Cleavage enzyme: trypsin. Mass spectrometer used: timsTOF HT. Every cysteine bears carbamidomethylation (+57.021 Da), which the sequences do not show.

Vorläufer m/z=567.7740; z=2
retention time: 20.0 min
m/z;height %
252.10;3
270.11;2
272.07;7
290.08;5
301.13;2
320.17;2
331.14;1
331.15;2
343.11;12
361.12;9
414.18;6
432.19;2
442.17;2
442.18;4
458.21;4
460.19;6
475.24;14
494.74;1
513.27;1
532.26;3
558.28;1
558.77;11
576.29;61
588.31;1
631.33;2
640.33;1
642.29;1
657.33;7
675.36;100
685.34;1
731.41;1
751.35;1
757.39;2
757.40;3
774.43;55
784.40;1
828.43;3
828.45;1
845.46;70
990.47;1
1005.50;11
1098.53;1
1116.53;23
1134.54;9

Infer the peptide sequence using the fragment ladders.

Precursor m/z 567.7740 at 2+ works out to 1133.533 Da neutral mass.

We read the y series from the C-terminus, starting from water plus a proton (19.018):
y? 475.24: +456.22 = an unread stretch
y? 576.29: +101.05 = T
y? 675.36: +99.07 = V
y? 774.43: +99.07 = V
y? 845.46: +71.03 = A
y? 1005.50: +160.04 = C(+57.02)
What remains between the final y ion and the whole peptide (MH+)? 129.04 = E

b fragments, read from the N-terminus, starting with one proton (1.007):
b2 290.08: +289.07 = a gap consistent with C(+57.02) + E
b3 361.12: +71.04 = A
b4 460.19: +99.07 = V

That gives ECAVVT<456.22>; these steps do not settle the rest.

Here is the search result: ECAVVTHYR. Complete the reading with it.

HYR accounts for the 456.22 gap (calc. 456.223).
Whole peptide: calculated 1133.529 Da, measured 1133.533.

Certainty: very strong, 99%
Assigned peaks:
  475.24 y3
  576.29 y4
  675.36 y5
  774.43 y6
  845.46 y7
  1005.50 y8
  290.08 b2
  361.12 b3
  460.19 b4
  320.17 y2-H2O
  458.21 y3-NH3
  558.28 y4-H2O
  757.40 y6-NH3
  828.43 y7-NH3
  494.74 y8-NH3++
  272.07 b2-H2O
  343.11 b3-H2O
  442.18 b4-H2O
  642.29 b6-H2O
  432.19 a4
  558.77 p-H2O++
  1134.54 p
  301.13 HY internal
  331.15 CAV internal